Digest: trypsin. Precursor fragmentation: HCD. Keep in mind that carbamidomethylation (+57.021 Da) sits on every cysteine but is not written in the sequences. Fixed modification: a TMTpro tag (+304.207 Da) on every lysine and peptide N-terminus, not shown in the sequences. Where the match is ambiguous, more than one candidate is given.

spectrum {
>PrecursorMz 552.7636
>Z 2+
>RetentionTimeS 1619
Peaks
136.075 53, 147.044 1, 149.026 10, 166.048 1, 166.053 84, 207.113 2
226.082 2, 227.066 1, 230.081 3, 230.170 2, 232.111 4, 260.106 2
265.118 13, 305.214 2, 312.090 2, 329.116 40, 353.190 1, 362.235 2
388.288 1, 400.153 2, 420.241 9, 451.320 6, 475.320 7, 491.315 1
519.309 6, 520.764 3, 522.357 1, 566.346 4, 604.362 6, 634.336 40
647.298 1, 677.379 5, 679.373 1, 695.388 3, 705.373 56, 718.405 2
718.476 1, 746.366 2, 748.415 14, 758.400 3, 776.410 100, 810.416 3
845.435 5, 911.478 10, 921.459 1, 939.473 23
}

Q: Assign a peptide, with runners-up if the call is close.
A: DVDAAYM[Oxidation]
Match probability: 99%

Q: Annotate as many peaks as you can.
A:
166.053,y1
329.116,y2
400.153,y3
420.241,b1
519.309,b2
634.336,b3
705.373,b4
776.410,b5
939.473,b6
265.118,y2-CH4SO
758.400,b5-H2O
921.459,b6-H2O
491.315,a2
677.379,a4
748.415,a5
911.478,a6
520.764,precursor-CH4SO(2+)
136.075,imm(Y)
305.214,tag ion